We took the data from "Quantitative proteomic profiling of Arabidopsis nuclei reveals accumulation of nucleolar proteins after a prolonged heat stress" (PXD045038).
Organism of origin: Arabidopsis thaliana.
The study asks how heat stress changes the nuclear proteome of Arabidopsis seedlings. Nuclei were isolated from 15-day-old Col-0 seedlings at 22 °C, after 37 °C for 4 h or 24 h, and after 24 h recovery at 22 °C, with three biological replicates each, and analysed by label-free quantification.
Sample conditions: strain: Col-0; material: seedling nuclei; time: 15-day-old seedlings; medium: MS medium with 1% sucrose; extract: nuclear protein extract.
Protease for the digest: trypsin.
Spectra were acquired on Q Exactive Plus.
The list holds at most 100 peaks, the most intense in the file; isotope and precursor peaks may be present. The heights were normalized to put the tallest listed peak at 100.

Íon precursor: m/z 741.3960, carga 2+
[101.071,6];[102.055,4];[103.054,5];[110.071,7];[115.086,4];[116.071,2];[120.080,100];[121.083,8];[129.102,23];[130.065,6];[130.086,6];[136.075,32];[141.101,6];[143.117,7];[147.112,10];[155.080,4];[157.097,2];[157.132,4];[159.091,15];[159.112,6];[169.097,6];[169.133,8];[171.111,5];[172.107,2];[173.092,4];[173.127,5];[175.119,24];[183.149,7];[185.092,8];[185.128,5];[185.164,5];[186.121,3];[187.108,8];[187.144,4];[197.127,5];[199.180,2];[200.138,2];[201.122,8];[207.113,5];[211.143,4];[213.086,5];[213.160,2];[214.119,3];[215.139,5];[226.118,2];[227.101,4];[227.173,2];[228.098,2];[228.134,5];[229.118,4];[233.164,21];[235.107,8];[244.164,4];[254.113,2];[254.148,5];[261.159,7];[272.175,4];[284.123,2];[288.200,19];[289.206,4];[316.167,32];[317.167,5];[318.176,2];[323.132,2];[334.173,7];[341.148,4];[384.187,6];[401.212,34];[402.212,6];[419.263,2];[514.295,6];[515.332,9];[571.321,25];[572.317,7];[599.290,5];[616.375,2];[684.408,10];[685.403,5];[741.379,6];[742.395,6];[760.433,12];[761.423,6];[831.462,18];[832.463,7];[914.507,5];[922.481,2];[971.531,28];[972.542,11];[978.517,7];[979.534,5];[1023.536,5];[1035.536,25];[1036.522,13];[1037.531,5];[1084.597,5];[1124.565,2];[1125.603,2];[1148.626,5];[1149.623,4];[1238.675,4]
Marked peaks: 175.119 y1 +R | 401.212 y3 +PE | 514.295 y4 +L | 571.321 y5 +G | 684.408 y6 +L | 831.462 y7 +F | 978.517 y8 +M[Oxidation] | 1035.536 y9 +G | 1148.626 y10 +I | 187.108 b2 +VS | 334.173 b3 +F | 384.187 y3-NH3 | 914.507 y8-CH4SO | 971.531 y9-CH4SO | 169.097 b2-H2O | 316.167 b3-H2O | 159.112 a2 | 102.055 imm(E) | 120.080 imm(F) | 121.083 imm(F) isotope | 402.212 y3 isotope | 832.463 y7 isotope | 972.542 y9-CH4SO isotope | 1149.623 y10 isotope
Plausible peptides:
1. VSFIGM[Oxidation]FLGLPER: 99%
Theoretical neutral mass: 1480.7748 Da
Mass error: +1.8 ppm
Share of listed intensity explained: 47%
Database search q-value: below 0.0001
Precursor neutral mass: 1480.777 Da
Residues whose order the peaks leave open: V1-S2, P11-E12